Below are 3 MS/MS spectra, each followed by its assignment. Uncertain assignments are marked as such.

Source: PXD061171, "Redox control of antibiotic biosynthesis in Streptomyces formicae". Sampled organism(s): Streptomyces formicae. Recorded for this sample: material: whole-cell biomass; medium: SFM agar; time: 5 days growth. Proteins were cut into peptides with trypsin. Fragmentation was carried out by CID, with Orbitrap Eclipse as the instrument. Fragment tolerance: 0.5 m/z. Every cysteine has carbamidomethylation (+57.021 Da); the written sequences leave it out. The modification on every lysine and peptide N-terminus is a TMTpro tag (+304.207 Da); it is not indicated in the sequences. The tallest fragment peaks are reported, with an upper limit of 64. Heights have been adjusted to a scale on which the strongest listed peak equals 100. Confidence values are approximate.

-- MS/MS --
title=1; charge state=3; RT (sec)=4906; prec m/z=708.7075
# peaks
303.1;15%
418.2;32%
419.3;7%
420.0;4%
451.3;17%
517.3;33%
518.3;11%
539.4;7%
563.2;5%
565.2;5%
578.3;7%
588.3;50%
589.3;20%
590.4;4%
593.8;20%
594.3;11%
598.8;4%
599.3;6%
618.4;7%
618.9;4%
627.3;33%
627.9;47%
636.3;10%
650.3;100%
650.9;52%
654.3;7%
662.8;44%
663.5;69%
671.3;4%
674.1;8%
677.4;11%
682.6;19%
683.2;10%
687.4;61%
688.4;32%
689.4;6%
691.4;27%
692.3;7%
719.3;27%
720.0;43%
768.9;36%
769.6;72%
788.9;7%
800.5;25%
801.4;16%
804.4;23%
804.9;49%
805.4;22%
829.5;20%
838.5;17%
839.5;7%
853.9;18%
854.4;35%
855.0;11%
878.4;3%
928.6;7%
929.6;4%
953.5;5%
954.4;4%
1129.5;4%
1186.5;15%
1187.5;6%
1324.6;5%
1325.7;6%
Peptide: CIIFDQDGAIVAVDQR, 0.99
Bonds covered: 12 of 15 | From protein: Glycerol kinase (glpK, A0A291Q3S2) | Protein positions: 21-36
Fragment assignments:
y2	303.1
y3	418.2
y4	517.3
y5	588.3
y6	687.4
y7	800.5
y9	928.6
b2	578.3
b3	691.4
b4	838.5
b5	953.5
b8^2+	627.3
b9	1324.6
b9^2+	662.8
b10^2+	719.3
b11^2+	768.9
b12^2+	804.9
b13^2+	854.4
b8-H2O^2+	618.4
a3	663.5
y3 iso1	419.3
y4 iso1	518.3
y5 iso1	589.3
y6 iso1	688.4
b3 iso1	692.3
y7 iso1	801.4
b4 iso1	839.5
y9 iso1	929.6

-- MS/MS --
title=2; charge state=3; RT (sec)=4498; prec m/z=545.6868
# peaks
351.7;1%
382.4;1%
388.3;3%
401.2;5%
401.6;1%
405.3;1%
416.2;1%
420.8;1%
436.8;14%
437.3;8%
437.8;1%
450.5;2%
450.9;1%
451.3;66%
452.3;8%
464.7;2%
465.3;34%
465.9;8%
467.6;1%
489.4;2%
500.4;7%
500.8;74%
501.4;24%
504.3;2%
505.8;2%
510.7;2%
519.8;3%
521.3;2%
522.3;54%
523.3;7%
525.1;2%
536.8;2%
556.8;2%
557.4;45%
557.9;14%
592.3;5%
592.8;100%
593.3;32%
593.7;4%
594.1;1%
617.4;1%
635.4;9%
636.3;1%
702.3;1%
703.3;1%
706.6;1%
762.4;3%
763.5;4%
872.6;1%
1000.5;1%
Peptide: VQAVVAGAIAK, 0.65 / VQAVVAGALAK, 0.30
Leucine and isoleucine cannot be told apart here.
Fragment assignments, assuming the first:
y1	451.3
y2	522.3
y3	635.4
y5	763.5
b5^2+	401.2
b6^2+	436.8
b7^2+	465.3
b8^2+	500.8
b9^2+	557.4
b10^2+	592.8
y1 iso1	452.3
y2 iso1	523.3
y3 iso1	636.3

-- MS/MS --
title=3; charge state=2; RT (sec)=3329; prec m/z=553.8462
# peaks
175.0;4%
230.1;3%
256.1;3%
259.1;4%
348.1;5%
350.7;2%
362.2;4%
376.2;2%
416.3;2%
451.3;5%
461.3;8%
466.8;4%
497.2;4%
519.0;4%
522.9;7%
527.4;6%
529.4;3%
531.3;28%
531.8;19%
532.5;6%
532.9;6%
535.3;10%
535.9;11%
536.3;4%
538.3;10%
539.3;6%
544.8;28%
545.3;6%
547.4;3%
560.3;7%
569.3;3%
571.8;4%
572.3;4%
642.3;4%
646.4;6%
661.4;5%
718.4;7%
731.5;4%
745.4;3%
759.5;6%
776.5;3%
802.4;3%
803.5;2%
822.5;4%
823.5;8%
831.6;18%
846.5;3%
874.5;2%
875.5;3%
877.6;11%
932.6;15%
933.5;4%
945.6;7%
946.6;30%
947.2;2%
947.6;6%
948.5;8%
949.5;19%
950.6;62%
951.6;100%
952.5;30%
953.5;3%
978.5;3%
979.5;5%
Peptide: GVVTGLTR, 0.98
Bonds covered: 7 of 7 | From protein: Glycerol kinase (glpK, A0A291Q3S2) | Protein positions: 366-373
Fragment assignments:
y1	175.0
y6	646.4
y7	745.4
b1	362.2
b2	461.3
b3	560.3
b4	661.4
b5	718.4
b6	831.6
b7	932.6
y2-NH3	259.1
y5-H2O	529.4
precursor-H2O^2+	544.8
b7 iso1	933.5